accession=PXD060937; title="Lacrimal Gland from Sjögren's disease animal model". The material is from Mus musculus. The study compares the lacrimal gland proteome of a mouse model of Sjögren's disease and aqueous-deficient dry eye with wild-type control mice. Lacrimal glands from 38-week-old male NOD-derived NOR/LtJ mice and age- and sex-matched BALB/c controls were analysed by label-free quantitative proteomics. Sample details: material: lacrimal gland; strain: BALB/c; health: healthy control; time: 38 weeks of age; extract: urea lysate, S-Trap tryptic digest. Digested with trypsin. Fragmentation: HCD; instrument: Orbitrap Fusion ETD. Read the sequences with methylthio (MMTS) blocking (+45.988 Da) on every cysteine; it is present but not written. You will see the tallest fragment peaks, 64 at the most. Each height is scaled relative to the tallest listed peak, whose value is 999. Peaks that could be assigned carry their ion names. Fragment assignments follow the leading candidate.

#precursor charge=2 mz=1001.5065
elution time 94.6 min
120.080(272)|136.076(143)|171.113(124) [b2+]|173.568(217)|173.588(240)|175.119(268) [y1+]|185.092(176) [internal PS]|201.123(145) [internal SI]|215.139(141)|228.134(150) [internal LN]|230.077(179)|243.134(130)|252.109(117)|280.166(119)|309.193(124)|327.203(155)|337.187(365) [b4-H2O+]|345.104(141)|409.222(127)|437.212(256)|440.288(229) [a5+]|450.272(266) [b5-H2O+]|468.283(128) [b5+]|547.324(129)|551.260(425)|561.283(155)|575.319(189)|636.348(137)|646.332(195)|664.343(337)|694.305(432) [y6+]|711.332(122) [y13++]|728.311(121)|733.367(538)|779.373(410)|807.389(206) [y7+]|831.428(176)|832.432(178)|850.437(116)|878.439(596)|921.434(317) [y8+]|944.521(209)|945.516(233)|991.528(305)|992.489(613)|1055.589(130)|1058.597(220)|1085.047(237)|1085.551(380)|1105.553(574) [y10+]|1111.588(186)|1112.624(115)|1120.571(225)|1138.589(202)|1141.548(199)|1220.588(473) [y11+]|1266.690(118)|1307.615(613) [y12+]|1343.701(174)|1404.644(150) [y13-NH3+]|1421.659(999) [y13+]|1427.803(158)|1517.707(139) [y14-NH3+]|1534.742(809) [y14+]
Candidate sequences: {"IGPSILNSDLANLGAECLR": "99%"}
Error: -1.9 ppm
Matched intensity: 41%
Cleavages seen: 10 of 18
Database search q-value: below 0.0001
From protein: Ribulose-phosphate 3-epimerase (Rpe, Q8VEE0)
Protein positions: 7-25
Neutral mass: 2000.998 Da
Order not fixed by the main ion series: I1-G2, P3-I5, L10-A11, G14-L18